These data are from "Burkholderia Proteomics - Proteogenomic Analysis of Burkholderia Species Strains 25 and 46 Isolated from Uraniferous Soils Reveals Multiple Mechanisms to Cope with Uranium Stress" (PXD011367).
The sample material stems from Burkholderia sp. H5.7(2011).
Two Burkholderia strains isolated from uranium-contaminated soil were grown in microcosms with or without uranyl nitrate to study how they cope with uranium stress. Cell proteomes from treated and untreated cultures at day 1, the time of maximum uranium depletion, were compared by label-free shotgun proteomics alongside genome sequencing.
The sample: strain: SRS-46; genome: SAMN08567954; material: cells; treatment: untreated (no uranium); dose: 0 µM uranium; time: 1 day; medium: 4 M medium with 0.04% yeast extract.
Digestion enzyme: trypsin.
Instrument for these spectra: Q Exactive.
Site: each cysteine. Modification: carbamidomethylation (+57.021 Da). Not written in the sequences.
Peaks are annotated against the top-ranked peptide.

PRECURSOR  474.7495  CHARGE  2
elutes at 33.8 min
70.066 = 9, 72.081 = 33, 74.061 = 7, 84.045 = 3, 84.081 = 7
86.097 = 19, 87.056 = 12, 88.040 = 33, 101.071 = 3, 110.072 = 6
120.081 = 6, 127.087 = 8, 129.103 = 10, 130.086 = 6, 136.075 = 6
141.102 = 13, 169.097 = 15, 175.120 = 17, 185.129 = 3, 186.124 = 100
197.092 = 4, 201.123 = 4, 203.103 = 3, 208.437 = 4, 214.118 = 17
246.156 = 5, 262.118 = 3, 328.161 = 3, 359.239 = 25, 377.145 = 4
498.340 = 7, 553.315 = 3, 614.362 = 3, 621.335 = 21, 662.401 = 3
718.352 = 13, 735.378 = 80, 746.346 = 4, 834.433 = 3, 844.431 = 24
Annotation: y1 +R at 175.120; y2 +A at 246.156; y3 +L at 359.239; y5 +FD at 621.335; y6 +N at 735.378; b2 +NV at 214.118; b3 +N at 328.161; y6-17 at 718.352; b2-17 at 197.092; a1 at 87.056; a2 at 186.124; internal LA at 185.129; internal NF at 262.118; internal NFD at 377.145; Imm-V at 72.081; Imm-L/I at 86.097; Imm-D at 88.040; Imm-F at 120.081
Top candidate: NVNFDLAR
Estimated probability: 99%
Formula: C41H65N13O13
Theoretical neutral mass: 947.4825 Da
Mass error: +2.1 ppm
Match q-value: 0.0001
Order taken from the database: N1-V2, F4-D5